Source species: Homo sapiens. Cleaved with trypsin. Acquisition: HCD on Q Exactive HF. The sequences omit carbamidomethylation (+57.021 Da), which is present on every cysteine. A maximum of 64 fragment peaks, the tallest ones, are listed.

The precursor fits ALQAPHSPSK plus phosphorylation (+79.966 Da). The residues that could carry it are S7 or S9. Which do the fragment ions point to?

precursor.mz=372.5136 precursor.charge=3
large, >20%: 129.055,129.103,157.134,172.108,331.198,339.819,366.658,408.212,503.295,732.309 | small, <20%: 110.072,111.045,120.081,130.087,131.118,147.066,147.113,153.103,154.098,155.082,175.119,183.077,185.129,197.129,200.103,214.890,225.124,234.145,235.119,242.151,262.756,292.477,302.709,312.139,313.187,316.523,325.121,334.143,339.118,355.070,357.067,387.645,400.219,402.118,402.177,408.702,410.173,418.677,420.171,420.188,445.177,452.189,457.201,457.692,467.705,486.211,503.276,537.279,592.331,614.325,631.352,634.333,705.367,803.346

Ion(s) y2 at 234.145 and y3 at 331.198: match for S7, no match for S9. Localized to S7: ALQAPHS[Phospho]PSK.

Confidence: 99%
Labelled peaks: 110.072 -> H immonium | 129.103 -> y1-H2O | 130.087 -> y1-NH3 | 147.113 -> y1 | 157.134 -> a2 | 185.129 -> b2 | 234.145 -> y2 | 313.187 -> b3 | 331.198 -> y3 | 366.658 -> y6^2 | 400.219 -> y4-H3PO4 | 402.118 -> internal PHS[Phospho] | 402.177 -> y7^2 | 457.201 -> y8-H2O^2 | 457.692 -> y8-NH3^2 | 537.279 -> y5-H3PO4 | 634.333 -> y6-H3PO4 | 705.367 -> y7-H3PO4 | 732.309 -> y6 | 803.346 -> y7